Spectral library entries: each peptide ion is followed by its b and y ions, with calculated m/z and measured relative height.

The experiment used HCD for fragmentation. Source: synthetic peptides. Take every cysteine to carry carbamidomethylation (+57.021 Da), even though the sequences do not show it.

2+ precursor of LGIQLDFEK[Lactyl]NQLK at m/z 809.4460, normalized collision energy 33
147.113 24 y1
171.113 28 b2
260.197 16 y2
284.197 27 b3
388.255 17 y3
412.255 32 b4
489.766 3 y7^2
502.298 41 y4
525.340 7 b5
640.366 2 b6
702.414 50 y5
831.457 29 y6
978.525 56 y7
1093.552 100 y8
1206.636 84 y9
1230.636 2 b10
1334.695 21 y10
1358.695 2 b11
1504.801 4 y12

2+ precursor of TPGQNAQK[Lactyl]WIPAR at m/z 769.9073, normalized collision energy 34
175.119 21 y1
199.108 10 b2
246.156 4 y2
256.129 4 b3
343.209 100 y3
384.188 8 b4
456.293 23 y4
498.231 5 b5
569.268 4 b6
642.372 24 y5
697.326 4 b7
719.383 15 y12^2
842.488 21 y6
970.547 25 y7
1041.584 28 y8
1083.522 3 b9
1155.627 39 y9
1196.606 4 b10
1283.686 6 y10
1340.707 28 y11

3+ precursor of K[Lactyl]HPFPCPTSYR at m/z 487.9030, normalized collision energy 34
175.119 35 y1
291.655 2 b4^2
312.161 8 y5^2
338.182 62 y2
340.182 4 b5^2
425.214 15 y3
435.235 5 b3
526.262 19 y4
582.303 68 b4
623.315 100 y5
679.356 8 b5
880.398 1 y7

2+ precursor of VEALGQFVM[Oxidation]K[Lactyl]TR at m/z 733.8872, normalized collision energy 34
175.119 20 y1
229.118 3 b2
276.167 6 y2
300.155 100 b3
470.261 5 b5
745.388 3 b7
844.456 1 b8
997.514 6 y7

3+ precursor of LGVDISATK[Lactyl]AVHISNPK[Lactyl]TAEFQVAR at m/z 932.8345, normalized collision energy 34
171.113 23 b2
175.119 22 y1
246.156 7 y2
270.181 28 b3
345.224 5 y3
385.208 89 b4
473.283 8 y4
498.292 7 b5
585.324 4 b6
609.828 27 y10^2
620.352 23 y5
749.394 18 y6
789.928 2 b15^2
820.431 27 y7
835.436 25 y14^2
884.971 3 y15^2
920.489 7 y16^2
921.479 65 y8
1020.547 11 y17^2
1071.071 16 y18^2
1089.076 2 b20^2
1106.590 20 y19^2
1121.595 15 y9
1150.106 57 y20^2
1206.648 11 y21^2
1218.648 100 y10
1264.161 19 y22^2
1264.690 39 b12
1311.692 3 b24^2
1313.695 4 y23^2
1332.691 30 y11
1342.206 5 y24^2
1377.774 4 b13
1419.723 99 y12
1464.806 3 b14
1532.807 39 y13
1578.849 7 b15
1669.866 44 y14
1768.934 9 y15
1839.971 7 y16

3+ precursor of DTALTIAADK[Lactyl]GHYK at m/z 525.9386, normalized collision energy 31
147.113 83 y1
217.082 46 b2
224.121 3 y3^2
288.119 15 b3
352.690 5 y5^2
410.203 6 y6^2
445.722 13 y7^2
447.235 39 y3
481.241 21 y8^2
504.257 32 y4
537.783 19 y9^2
565.290 2 b11^2
588.306 23 y10^2
615.335 1 b6
644.848 2 y11^2
680.367 19 y12^2
704.373 35 y5
715.352 7 b13^2
757.409 2 b8
819.400 27 y6
872.436 5 b9
890.437 51 y7
961.474 100 y8
1074.558 12 y9
1175.605 6 y10

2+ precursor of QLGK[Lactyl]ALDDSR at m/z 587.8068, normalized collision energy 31
175.119 35 y1
242.150 16 b2
262.151 100 y2
299.171 24 b3
342.208 2 b6^2
377.178 24 y3
438.725 5 y7^2
467.235 4 y8^2
492.205 26 y4
500.751 1 b9^2
570.325 48 b5
605.289 48 y5
676.326 100 y6
876.442 7 y7
913.463 1 b8
933.464 73 y8
1000.495 1 b9
1046.548 8 y9

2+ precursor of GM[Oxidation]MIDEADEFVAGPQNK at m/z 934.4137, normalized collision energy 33
147.113 12 y1
205.064 100 b2
261.156 17 y2
336.105 47 b3
486.267 43 y4
543.289 80 y5
614.326 73 y6
713.394 25 y7
860.462 20 y8
1104.532 15 y10
1175.569 18 y11
1419.639 31 y13

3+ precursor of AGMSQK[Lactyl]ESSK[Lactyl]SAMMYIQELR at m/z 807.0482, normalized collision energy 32
129.066 6 b2
175.119 73 y1
260.106 14 b3
288.203 51 y2
329.698 1 y5^2
338.160 2 b6^2
347.138 9 b4
411.229 1 y6^2
417.246 20 y3
475.197 9 b5
476.750 8 y7^2
545.304 54 y4
589.772 10 b10^2
621.305 7 y10^2
633.288 9 b11^2
658.388 71 y5
668.806 6 b12^2
675.313 14 b6
721.363 2 y11^2
734.326 1 b13^2
804.356 17 b7
821.452 100 y6
872.916 1 y14^2
891.388 18 b8
952.492 66 y7
978.420 11 b9
1080.519 2 y17^2
1083.533 39 y8
1154.570 30 y9
1174.550 1 y19^2
1178.536 6 b10
1241.602 25 y10
1467.645 3 b13
1598.686 1 b14

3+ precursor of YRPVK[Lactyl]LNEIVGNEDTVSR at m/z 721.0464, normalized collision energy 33
175.119 12 y1
262.151 8 y2
320.172 11 b2
358.708 9 b5^2
361.219 4 y3
415.250 4 b6^2
462.267 20 y4
472.272 7 b7^2
488.738 2 y9^2
516.293 11 b4
536.793 40 b8^2
577.294 15 y5
593.335 7 b9^2
706.337 10 y6
716.409 21 b5
820.380 16 y7
829.493 16 b6
877.401 100 y8
921.484 6 y16^2
943.536 12 b7
976.469 82 y9
1072.579 67 b8
1089.553 13 y10
1185.663 20 b9
1218.596 4 y11
1284.731 3 b10
1332.639 3 y12